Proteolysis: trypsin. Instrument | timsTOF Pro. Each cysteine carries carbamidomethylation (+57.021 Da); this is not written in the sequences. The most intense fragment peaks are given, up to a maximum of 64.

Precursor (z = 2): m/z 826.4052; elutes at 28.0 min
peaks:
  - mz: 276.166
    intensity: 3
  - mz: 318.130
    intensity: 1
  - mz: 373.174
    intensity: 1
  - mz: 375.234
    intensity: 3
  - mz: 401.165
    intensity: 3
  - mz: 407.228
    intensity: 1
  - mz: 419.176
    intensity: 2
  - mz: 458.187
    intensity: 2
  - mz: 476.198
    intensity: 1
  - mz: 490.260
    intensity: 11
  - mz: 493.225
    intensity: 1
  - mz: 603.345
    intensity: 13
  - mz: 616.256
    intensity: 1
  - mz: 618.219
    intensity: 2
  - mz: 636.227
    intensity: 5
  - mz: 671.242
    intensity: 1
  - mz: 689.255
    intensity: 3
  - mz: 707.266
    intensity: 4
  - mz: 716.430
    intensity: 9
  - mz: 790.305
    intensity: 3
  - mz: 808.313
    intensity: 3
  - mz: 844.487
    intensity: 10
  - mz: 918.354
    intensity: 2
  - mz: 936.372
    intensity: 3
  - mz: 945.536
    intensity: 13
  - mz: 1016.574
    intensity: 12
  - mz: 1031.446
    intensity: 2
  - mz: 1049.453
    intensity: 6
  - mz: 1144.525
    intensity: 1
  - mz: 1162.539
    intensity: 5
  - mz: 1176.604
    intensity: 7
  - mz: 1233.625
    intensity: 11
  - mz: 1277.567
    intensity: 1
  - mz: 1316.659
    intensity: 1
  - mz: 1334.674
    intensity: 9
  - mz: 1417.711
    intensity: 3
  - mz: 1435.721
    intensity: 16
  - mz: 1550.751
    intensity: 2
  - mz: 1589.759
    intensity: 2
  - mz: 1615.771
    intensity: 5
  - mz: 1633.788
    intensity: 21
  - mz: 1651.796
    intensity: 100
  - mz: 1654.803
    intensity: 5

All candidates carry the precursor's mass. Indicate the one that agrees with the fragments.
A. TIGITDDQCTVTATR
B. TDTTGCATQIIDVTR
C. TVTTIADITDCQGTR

The peptide is TDTTGCATQIIDVTR (B). Matching the b and y ions to the spectrum gives 2 for A, 23 for B and 3 for C.

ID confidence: 99%
What each peak is:
- 276.166: y2
- 318.130: b3
- 375.234: y3
- 401.165: b4-H2O
- 419.176: b4
- 458.187: b5-H2O
- 476.198: b5
- 490.260: y4
- 603.345: y5
- 618.219: b6-H2O
- 636.227: b6
- 689.255: b7-H2O
- 707.266: b7
- 716.430: y6
- 790.305: b8-H2O
- 808.313: b8
- 844.487: y7
- 918.354: b9-H2O
- 936.372: b9
- 945.536: y8
- 1016.574: y9
- 1031.446: b10-H2O
- 1049.453: b10
- 1144.525: b11-H2O
- 1162.539: b11
- 1176.604: y10
- 1233.625: y11
- 1277.567: b12
- 1316.659: y12-H2O
- 1334.674: y12
- 1417.711: y13-H2O
- 1435.721: y13
- 1550.751: y14
- 1651.796: parent